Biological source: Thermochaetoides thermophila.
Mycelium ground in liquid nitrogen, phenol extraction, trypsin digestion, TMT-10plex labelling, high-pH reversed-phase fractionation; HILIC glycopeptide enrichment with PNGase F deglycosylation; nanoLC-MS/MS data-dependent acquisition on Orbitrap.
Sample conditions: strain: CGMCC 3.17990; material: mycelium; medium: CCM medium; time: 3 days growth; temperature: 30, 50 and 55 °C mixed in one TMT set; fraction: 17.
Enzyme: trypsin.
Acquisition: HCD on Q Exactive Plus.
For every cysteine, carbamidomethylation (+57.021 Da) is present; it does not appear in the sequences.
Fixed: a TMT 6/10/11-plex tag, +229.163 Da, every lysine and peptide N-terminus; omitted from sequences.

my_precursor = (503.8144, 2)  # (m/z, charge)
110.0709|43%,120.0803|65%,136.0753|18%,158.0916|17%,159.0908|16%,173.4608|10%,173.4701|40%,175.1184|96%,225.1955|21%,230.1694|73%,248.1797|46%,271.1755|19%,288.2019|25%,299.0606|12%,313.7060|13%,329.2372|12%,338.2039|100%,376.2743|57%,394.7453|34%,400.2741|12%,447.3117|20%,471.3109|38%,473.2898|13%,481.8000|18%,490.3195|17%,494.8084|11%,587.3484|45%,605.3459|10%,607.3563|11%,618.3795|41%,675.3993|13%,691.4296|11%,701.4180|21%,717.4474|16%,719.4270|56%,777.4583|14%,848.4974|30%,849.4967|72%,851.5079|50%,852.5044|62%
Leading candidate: GIAFTIR
Certainty: 0.98
PTMs: only the fixed ones | Elemental formula: C44[13C]4H80N11[15N]O11 | Share of listed intensity explained: 38% | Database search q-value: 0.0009 | Protein: Putative mitochondrial peroxiredoxin prx1 protein (CTHT_0047710, G0SAT5) | Protein's organism: Chaetomium thermophilum | Precursor neutral mass: 1005.614 Da
Peak identities:
mz,ion
175.12,y1
230.17,intact tag
120.08,imm F
719.43,b5
618.38,b4
471.31,b3
288.20,y2
701.42,b5-18
271.18,y2-17
158.09,y1-17
400.27,b2
607.36,y5
691.43,a5
494.81,p-18(2+)